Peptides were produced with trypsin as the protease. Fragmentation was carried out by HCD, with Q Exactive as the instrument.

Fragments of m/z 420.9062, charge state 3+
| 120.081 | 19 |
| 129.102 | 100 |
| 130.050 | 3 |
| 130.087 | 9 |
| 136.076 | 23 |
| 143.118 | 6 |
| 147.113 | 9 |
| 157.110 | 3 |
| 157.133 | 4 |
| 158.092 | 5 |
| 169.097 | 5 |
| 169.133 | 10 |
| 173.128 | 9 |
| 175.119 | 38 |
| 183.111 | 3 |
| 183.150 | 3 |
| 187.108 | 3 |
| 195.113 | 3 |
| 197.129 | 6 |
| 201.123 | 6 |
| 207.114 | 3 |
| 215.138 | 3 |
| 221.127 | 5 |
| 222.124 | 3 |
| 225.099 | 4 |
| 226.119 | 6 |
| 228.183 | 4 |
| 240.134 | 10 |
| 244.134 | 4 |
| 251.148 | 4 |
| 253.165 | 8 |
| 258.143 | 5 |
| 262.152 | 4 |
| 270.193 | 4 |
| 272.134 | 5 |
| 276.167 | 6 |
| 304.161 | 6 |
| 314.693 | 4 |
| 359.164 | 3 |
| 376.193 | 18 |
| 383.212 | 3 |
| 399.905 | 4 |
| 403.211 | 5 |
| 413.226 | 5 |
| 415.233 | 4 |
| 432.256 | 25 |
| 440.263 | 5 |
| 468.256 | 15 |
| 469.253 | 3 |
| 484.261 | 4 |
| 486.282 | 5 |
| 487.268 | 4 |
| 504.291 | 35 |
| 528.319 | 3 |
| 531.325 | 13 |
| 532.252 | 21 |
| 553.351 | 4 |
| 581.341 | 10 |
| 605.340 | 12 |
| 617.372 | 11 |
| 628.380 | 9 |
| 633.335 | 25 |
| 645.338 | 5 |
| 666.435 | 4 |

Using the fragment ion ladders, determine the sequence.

The precursor, m/z 420.9062 with charge state 3+, has neutral mass 1259.697 Da.

y series read C-terminus first; origin at water plus a proton (19.018):
y1 175.119: +156.101 = R
y2 304.161: +129.042 = E
y3 432.256: +128.095 = K
y4 531.325: +99.069 = V
y5 628.380: +97.055 = P
Between the last y ion and the whole peptide (MH+): 632.32 = a gap, not read here

From a start of one proton (1.007), the b ions read from the N-terminal end:
b2 270.193: +269.186 = a gap, perhaps L/I + R
b4 504.291: +234.098 = a gap, perhaps A + Y, or F + S, or H + P
b5 633.335: +129.044 = E

Result: <gap 269.186><gap 234.098>EPVKER, incomplete where a mass is shown.

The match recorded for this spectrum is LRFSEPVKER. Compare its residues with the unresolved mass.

269.186: LR, 269.185 by calculation
234.098: FS, 234.100 by calculation
Calculated mass 1259.699 Da; observed 1259.697 Da.

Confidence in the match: 99%
Annotation:
m/z 120.081: imm. F
m/z 157.110: y_1-18
m/z 158.092: y_1-17
m/z 175.119: y_1
m/z 244.134: b_4-17^2
m/z 253.165: b_2-17
m/z 270.193: b_2
m/z 304.161: y_2
m/z 314.693: y_5^2
m/z 383.212: y_9^3
m/z 415.233: b_7^2
m/z 432.256: y_3
m/z 486.282: b_4-18
m/z 487.268: b_4-17
m/z 504.291: b_4
m/z 531.325: y_4
m/z 605.340: a_5
m/z 628.380: y_5
m/z 633.335: b_5